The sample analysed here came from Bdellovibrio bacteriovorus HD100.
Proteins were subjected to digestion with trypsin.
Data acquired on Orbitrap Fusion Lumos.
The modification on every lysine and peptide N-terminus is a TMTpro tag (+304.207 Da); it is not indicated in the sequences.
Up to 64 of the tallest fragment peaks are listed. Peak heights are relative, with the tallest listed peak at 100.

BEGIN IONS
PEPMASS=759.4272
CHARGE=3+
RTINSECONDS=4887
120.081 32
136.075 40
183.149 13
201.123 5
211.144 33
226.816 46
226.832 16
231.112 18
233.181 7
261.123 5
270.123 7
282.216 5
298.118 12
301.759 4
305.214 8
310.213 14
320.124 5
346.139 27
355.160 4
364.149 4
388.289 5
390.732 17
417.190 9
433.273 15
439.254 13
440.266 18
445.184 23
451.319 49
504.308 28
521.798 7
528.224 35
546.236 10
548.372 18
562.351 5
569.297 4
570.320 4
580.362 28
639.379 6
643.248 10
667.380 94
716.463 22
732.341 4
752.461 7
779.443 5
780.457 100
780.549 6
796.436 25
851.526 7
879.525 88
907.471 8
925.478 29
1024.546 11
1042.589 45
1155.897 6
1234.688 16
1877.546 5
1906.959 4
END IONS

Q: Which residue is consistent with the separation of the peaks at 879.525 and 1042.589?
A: The gap is 163.064, which matches tyrosine (Y), residue mass 163.063.

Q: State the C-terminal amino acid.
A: The residue is lysine (K).

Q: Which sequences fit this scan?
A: QAYIVYPLVEESEK (high, 99%)

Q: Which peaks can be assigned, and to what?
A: 136.075 -> imm. Y, 183.149 -> int(PL-CO), 211.144 -> int(PL), 261.123 -> int(YP), 305.214 -> tag ion, 310.213 -> int(PLV), 433.273 -> b1+, 439.254 -> int(PLVE), 451.319 -> y1+, 504.308 -> b2+, 562.351 -> y2-H2O+, 580.362 -> y2+, 639.379 -> a3+, 752.461 -> a4+, 780.457 -> b4+, 796.436 -> y4+, 851.526 -> a5+, 879.525 -> b5+, 907.471 -> y5-H2O+, 925.478 -> y5+, 1024.546 -> y6+, 1042.589 -> b6+, 1234.688 -> y8+

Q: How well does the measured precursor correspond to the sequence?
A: Error 0.0 ppm vs. calculated m/z 759.4272.